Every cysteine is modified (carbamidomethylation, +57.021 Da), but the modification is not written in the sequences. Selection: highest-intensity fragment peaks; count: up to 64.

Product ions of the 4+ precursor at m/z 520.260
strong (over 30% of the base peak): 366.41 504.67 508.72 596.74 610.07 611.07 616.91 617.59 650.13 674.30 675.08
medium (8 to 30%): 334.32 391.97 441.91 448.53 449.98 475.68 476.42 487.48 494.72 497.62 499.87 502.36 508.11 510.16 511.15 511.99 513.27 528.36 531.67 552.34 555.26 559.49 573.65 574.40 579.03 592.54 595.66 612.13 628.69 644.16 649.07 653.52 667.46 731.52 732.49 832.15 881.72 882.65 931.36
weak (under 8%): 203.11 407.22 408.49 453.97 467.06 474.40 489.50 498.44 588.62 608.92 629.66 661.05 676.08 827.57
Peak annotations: 203.11 a2, 366.41 y7++, 391.97 b6++, 448.53 b7++, 487.48 y5, 592.54 y11++, 610.07 b10++, 616.91 y16+++, 649.07 y12++, 650.13 y17+++, 674.30 b11++, 731.52 y7, 732.49 y7 13C, 832.15 b14++, 881.72 b15++, 931.36 b16++
Candidate: MVERHEIEGHEPM[Oxidation]AVVAK (99%)
Molecular formula: C88H144N26O28S2; Calculated mass: 2077.0085 Da; Matched intensity: 37%; Bond coverage: 10 of 17; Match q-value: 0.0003; Protein: Bacilliredoxin BrxB (brxB, P54534); Location: 116-133; Species: Bacillus subtilis; Precursor neutral mass: 2077.011 Da; Residues the ladder does not order: E3-E6, E8-H10, P12-M13, A17-K18

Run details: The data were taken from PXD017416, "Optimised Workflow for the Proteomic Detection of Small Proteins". The sample was prepared from Bacillus subtilis subsp. subtilis str. 168. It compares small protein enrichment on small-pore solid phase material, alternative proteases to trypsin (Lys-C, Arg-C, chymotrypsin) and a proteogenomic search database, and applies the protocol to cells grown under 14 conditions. Conditions of this sample: strain: 168 trp+; material: cells (intracellular proteins); extract: Lys-C digest; method: LTQ Orbitrap Elite, CID. Digestion protease: trypsin. The fragmentation method was CID. Expect fragment mass errors of up to 0.5 m/z.